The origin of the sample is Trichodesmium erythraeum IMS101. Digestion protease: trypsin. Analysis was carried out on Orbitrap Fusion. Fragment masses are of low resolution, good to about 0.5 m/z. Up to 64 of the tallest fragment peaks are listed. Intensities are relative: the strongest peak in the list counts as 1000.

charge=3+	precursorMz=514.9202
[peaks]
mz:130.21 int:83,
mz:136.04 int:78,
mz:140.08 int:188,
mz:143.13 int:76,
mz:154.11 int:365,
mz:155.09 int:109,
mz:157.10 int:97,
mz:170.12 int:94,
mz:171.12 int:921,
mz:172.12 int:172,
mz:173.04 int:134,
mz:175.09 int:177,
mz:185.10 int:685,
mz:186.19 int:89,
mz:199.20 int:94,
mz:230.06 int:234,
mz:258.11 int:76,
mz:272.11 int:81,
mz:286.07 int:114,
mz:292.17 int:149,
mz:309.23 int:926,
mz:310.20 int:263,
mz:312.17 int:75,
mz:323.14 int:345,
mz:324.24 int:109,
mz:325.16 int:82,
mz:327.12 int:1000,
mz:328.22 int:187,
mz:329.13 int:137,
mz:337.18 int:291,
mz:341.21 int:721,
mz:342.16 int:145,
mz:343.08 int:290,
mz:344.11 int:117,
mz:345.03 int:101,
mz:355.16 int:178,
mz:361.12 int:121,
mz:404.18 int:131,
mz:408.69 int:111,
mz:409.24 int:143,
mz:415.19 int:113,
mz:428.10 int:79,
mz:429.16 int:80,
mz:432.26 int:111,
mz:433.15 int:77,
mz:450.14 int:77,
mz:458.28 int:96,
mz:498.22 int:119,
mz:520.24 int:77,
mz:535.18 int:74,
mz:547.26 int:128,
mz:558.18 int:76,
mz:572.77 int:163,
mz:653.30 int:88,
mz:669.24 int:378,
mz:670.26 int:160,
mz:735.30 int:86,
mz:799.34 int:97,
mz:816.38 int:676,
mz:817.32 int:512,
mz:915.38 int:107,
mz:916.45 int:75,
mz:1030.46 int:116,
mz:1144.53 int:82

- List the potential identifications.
  DGLINDVFGNHWR
Confidence in the match: 0.99
Could also be: n/a

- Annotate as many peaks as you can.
  175.09 -> y1 | 361.12 -> y2 | 498.22 -> y3 | 669.24 -> y5 | 816.38 -> y6 | 408.69 -> y6^2 | 915.38 -> y7 | 458.28 -> y7^2 | 1030.46 -> y8 | 1144.53 -> y9 | 572.77 -> y9^2 | 286.07 -> b3 | 157.10 -> y1-H2O | 343.08 -> y2-H2O | 355.16 -> b7-H2O^2 | 258.11 -> a3 | 670.26 -> y5 isotope | 916.45 -> y7 isotope

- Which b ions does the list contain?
  b3.

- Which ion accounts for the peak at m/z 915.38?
  m/z 915.38 = y7; the last 7 residues (VFGNHWR), charge 1+.

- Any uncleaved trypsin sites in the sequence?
  No missed sites.

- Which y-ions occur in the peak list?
  y1, y2, y3, y5, y6, y7, y8 and y9.